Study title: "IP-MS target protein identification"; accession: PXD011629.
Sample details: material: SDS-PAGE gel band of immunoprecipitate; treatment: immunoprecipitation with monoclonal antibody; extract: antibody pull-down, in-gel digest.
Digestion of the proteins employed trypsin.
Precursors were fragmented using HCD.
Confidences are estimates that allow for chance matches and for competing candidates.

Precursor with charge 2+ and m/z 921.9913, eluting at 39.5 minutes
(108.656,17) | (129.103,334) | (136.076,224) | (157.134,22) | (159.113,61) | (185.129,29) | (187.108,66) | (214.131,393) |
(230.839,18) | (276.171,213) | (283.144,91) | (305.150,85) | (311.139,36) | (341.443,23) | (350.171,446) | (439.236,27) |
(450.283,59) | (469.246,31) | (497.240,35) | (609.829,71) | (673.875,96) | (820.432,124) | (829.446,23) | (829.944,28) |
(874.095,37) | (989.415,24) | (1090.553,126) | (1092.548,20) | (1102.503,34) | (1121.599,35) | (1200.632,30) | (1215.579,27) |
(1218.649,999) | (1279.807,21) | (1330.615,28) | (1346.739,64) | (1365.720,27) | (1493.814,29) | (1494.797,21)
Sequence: SVYFKPSLTPSGEFRK (prob. 0.90)
Molecular formula: C86H131N21O24; Error: +0.3 ppm; Bonds covered: 7 of 15; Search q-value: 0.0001; Source protein: Nuclear pore complex protein Nup153 (NUP153, P49790); Precursor neutral mass: 1841.968 Da; Order taken from the database: S1-V2, S7-T9, P10-E13, F14-K16
Explained peaks: y1-H2O = 129.103, Imm-Y = 136.076, a2 = 159.113, b2 = 187.108, internal FK = 276.171, internal YF-CO = 283.144, internal YF = 311.139, b3 = 350.171, internal YFK = 439.236, y3 = 450.283, a4 = 469.246, b4 = 497.240, y11^2+ = 609.829, y12^2+ = 673.875, y7 = 820.432, y10 = 1121.599, y11-H2O = 1200.632, y11 = 1218.649, y12 = 1346.739, y13 = 1493.814